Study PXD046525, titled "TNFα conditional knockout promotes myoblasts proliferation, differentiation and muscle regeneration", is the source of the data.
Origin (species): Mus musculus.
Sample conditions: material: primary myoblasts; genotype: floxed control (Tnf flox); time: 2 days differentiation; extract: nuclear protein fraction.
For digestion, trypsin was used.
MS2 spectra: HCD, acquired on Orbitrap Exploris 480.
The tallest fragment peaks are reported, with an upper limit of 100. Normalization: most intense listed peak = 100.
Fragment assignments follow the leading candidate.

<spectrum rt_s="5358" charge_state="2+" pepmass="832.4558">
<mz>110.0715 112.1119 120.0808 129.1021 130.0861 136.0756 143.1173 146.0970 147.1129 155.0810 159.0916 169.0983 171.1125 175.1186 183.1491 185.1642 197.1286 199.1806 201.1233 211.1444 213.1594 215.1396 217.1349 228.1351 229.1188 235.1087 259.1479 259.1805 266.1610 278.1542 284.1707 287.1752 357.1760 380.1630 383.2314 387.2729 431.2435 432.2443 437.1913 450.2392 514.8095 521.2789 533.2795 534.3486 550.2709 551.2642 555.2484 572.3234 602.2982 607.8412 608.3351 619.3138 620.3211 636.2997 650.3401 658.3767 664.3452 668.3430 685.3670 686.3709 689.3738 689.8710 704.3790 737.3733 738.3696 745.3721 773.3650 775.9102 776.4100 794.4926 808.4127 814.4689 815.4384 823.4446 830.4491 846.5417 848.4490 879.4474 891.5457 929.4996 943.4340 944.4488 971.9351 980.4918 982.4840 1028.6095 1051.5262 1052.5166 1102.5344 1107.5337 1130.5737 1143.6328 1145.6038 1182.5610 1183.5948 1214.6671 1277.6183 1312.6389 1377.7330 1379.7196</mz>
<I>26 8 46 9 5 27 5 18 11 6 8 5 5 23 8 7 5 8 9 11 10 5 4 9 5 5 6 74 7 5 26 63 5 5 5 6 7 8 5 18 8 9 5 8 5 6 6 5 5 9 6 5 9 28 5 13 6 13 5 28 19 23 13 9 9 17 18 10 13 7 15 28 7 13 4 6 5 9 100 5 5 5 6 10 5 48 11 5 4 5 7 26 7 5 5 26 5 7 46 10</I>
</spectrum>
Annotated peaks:
ion	m/z
y1	175.1186
y3	387.2729
y4	534.3486
y6	794.4926
y7	891.5457
y8	1028.6095
y8 2+	514.8095
y9	1143.6328
y9 2+	572.3234
y10	1214.6671
y10 2+	607.8412
y11	1377.7330
y11 2+	689.3738
b2	287.1752
b3	450.2392
b4	521.2789
b5	636.2997
b6	773.3650
b9	1130.5737
b10	1277.6183
a1	112.1119
a2	259.1805
a6	745.3721
p-H2O 2+	823.4446
int(LV-CO)	185.1642
int(LV)	213.1594
int(YA)	235.1087
imm(H)	110.0715
imm(F)	120.0808
imm(Y)	136.0756
y11 2+ isotope	689.8710
Candidate sequences:
  (+26.02)-LFYADHPFIFLVR [low]